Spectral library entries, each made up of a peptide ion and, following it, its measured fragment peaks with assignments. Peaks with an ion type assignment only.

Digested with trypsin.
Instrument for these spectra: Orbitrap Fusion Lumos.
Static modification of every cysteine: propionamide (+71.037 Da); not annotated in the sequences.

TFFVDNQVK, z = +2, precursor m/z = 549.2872
120.081 / 18 [imm. F], 129.103 / 3 [y1-H2O], 147.113 / 2 [y1], 221.129 / 100 [a2], 246.182 / 2 [y2],
249.124 / 25 [b2], 358.137 / 6 [int DNQ], 396.193 / 4 [b3], 457.205 / 5 [int VDNQ], 476.218 / 3 [int FVDN],
488.284 / 10 [y4], 540.778 / 3 [precursor-NH3++], 586.288 / 2 [y5-NH3], 603.312 / 19 [y5], 702.381 / 22 [y6],
832.425 / 5 [y7-NH3], 849.449 / 55 [y7]
Chance of being right: 0.99

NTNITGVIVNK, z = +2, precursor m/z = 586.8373
129.102 / 42 [y1-H2O], 130.086 / 15 [y1-NH3], 147.113 / 30 [y1], 188.103 / 39 [a2], 216.098 / 100 [b2],
261.156 / 51 [y2], 312.131 / 14 [b3-H2O], 330.139 / 13 [b3], 360.224 / 42 [y3], 371.230 / 24 [int ITGV],
473.308 / 22 [y4], 629.401 / 39 [y6], 730.446 / 86 [y7], 957.578 / 25 [y9]
Chance of being right: 0.99

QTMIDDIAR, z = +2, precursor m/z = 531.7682
175.119 / 20 [y1], 202.118 / 9 [a2], 212.104 / 25 [b2-H2O], 213.088 / 6 [b2-NH3], 217.138 / 10 [int MI-CO],
230.115 / 8 [b2], 245.134 / 8 [int MI], 246.158 / 7 [y2], 359.242 / 28 [y3], 474.269 / 32 [y4],
522.763 / 52 [precursor-H2O++], 571.255 / 8 [b5-H2O], 589.295 / 100 [y5], 702.380 / 52 [y6], 833.421 / 58 [y7],
934.477 / 12 [y8]
Chance of being right: 0.99